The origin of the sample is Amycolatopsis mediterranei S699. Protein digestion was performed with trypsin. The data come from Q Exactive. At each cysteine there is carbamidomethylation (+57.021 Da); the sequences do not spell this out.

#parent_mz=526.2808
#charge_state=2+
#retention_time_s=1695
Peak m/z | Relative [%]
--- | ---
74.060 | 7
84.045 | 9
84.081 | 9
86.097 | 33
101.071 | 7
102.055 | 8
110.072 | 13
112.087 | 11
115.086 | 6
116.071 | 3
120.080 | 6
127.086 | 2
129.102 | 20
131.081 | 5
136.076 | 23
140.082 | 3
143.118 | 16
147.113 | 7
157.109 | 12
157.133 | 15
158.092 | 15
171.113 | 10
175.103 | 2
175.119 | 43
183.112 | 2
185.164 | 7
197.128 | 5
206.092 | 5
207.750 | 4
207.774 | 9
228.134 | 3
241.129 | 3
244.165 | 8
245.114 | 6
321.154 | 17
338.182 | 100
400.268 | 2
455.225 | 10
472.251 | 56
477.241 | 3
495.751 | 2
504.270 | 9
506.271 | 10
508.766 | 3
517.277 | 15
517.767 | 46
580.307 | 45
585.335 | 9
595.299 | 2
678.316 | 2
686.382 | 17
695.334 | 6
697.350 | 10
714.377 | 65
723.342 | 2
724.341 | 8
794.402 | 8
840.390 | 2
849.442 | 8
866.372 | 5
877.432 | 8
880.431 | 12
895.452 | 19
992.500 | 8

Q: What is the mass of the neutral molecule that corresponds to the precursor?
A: 1050.547 Da [(m/z − 1.00728) × 2].

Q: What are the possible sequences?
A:
* RTVDIEYR, very high

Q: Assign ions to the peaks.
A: [(175.119, "y1"), (338.182, "y2"), (580.307, "y4"), (695.334, "y5"), (794.402, "y6"), (895.452, "y7"), (472.251, "b4"), (585.335, "b5"), (714.377, "b6"), (877.432, "b7"), (157.109, "y1-H2O"), (158.092, "y1-NH3"), (321.154, "y2-NH3"), (241.129, "b2-NH3"), (455.225, "b4-NH3"), (697.350, "b6-NH3"), (686.382, "a6"), (849.442, "a7"), (517.277, "prec-H2O(2+)"), (517.767, "prec-NH3(2+)"), (74.060, "immonium T"), (84.045, "immonium E-H2O"), (86.097, "immonium L/I"), (102.055, "immonium E"), (112.087, "immonium R-NH3"), (136.076, "immonium Y")]